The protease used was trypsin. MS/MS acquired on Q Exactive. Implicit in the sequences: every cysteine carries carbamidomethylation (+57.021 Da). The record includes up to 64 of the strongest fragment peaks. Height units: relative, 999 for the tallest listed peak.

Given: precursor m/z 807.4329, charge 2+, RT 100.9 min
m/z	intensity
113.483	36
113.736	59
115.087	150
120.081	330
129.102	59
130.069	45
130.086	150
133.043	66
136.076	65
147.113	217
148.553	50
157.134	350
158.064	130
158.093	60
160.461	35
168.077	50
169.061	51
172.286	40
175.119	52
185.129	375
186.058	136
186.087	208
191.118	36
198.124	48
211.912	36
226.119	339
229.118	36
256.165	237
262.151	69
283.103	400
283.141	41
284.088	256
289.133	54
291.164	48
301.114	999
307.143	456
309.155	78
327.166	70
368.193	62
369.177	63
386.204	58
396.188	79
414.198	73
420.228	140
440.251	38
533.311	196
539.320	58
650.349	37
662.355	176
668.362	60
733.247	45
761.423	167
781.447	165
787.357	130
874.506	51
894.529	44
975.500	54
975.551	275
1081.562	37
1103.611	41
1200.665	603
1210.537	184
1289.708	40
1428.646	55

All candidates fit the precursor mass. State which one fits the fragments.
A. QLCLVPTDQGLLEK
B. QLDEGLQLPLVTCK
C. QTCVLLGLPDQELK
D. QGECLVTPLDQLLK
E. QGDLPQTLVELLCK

Best fit: E
Totals of matched b and y ions: 1 for A, 2 for B, 1 for C, 2 for D and 14 for E.

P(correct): 99%
Assignments: 147.113 [y1]; 307.143 [y2]; 420.228 [y3]; 533.311 [y4]; 662.355 [y5]; 761.423 [y6]; 874.506 [y7]; 975.551 [y8]; 1103.611 [y9]; 1200.665 [y10]; 186.087 [b2]; 301.114 [b3]; 414.198 [b4]; 1081.562 [b10]; 129.102 [y1-H2O]; 130.086 [y1-NH3]; 289.133 [y2-H2O]; 168.077 [b2-H2O]; 169.061 [b2-NH3]; 283.103 [b3-H2O]; 284.088 [b3-NH3]; 396.188 [b4-H2O]; 1289.708 [b12-H2O]; 158.093 [a2]; 386.204 [a4]; 198.124 [int(PQ-CO)]; 226.119 [int(PQ)]; 229.118 [int(DL)]; 309.155 [int(PQT-H2O)]; 327.166 [int(PQT)]; 440.251 [int(LPQT)]; 539.320 [int(PQTLV)]; 668.362 [int(PQTLVE)]; 133.043 [imm C(cam)]